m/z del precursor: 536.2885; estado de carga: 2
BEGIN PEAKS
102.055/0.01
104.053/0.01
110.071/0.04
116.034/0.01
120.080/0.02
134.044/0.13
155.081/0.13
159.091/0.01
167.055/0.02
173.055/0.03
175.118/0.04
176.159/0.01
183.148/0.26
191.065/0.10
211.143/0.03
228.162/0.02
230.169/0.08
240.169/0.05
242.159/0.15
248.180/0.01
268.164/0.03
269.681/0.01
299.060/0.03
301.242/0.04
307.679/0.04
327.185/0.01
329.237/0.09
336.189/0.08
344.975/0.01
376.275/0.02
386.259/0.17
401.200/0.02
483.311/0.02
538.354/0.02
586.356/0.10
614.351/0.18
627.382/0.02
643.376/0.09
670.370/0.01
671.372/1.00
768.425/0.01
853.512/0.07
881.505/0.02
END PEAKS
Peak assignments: 134.044 y1 +D, 191.065 y2 +G, 401.200 y4 +PI, 329.237 b1 +[TMT6plex]-V, 386.259 b2 +G, 483.311 b3 +P, 614.351 b4 +M, 671.372 b5 +G, 768.425 b6 +P, 881.505 b7 +I, 116.034 y1-H2O, 173.055 y2-H2O, 301.242 a1, 586.356 a4, 643.376 a5, 853.512 a7, 155.081 GP internal, 183.148 PI-CO internal, 211.143 PI internal, 268.164 GPI internal, 104.053 imm M, 230.169 tag ion
Suggested sequence: [TMT6plex]-VGPMGPIGD, probability 99%
Chemical formula: C44[13C]4H79N10[15N]O14S
Calculated mass: 1070.5633 Da
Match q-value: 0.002
Neutral mass: 1070.562 Da
Cleavage: one end was not made by the enzyme
Order not fixed by the main ion series: none

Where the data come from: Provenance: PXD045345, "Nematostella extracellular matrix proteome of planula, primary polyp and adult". Species of origin: Nematostella vectensis. Sample conditions: material: decellularized mesoglea (extracellular matrix). Proteolytic enzyme: trypsin. The spectra were recorded on Q Exactive.